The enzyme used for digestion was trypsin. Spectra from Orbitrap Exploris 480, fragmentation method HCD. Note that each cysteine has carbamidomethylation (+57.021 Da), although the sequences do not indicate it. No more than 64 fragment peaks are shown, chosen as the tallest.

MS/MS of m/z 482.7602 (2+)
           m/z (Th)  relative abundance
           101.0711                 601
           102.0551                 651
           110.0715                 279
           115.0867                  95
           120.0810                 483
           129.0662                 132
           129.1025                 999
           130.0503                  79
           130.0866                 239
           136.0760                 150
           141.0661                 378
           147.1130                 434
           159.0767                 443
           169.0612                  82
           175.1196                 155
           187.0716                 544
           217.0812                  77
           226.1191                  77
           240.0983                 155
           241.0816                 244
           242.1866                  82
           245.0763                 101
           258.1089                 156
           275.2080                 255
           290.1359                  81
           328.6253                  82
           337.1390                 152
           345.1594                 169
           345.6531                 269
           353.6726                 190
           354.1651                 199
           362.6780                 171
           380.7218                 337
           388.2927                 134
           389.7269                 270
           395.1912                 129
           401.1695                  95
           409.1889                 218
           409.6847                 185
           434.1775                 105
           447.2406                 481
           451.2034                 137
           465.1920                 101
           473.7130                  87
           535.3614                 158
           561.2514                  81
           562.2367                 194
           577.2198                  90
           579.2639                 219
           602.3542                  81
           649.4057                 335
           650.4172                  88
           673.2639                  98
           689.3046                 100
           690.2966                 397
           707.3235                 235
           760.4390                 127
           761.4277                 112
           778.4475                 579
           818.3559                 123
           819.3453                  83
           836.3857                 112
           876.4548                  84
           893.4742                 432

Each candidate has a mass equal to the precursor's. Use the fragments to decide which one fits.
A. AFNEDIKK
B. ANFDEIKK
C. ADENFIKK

ADENFIKK, listed as C. Compare the matched b and y ions: 7 for A, 7 for B and 10 for C.

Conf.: almost certain
Assignments:
mz,ion
102.0551,imm(E)
120.0810,imm(F)
129.1025,y1-H2O
130.0866,y1-NH3
147.1130,y1
159.0767,a2
169.0612,b2-H2O
187.0716,b2
217.0812,int. DE-CO
242.1866,int. IK
245.0763,int. DE
275.2080,y2
380.7218,y6-H2O²⁺
388.2927,y3
389.7269,y6²⁺
447.2406,y7²⁺
535.3614,y4
649.4057,y5
760.4390,y6-H2O
761.4277,y6-NH3
778.4475,y6
876.4548,y7-NH3
893.4742,y7